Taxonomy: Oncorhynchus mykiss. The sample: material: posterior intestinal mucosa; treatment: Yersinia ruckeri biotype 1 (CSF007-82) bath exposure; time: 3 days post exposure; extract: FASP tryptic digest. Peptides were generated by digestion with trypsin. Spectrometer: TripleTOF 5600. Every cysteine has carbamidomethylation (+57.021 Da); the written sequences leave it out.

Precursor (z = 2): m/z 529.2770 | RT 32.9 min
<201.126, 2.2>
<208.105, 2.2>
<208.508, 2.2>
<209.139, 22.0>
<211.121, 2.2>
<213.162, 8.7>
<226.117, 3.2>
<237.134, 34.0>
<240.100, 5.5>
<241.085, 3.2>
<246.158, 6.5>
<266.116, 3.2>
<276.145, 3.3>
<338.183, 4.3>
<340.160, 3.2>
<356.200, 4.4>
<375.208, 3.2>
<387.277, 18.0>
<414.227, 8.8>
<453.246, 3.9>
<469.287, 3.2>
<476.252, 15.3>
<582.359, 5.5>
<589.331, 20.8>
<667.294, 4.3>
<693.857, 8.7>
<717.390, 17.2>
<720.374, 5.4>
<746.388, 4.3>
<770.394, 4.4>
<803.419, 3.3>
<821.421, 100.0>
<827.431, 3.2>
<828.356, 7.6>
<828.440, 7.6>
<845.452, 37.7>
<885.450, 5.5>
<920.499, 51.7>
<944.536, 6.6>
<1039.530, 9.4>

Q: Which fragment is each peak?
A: 387.277 y3; 720.374 y6; 821.421 y7; 920.499 y8; 237.134 b2; 338.183 b3; 803.419 y7-H2O; 209.139 a2; 201.126 int VT; 213.162 int LV

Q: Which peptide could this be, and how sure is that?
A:
#1 HVTSMDLVR - strong, 95%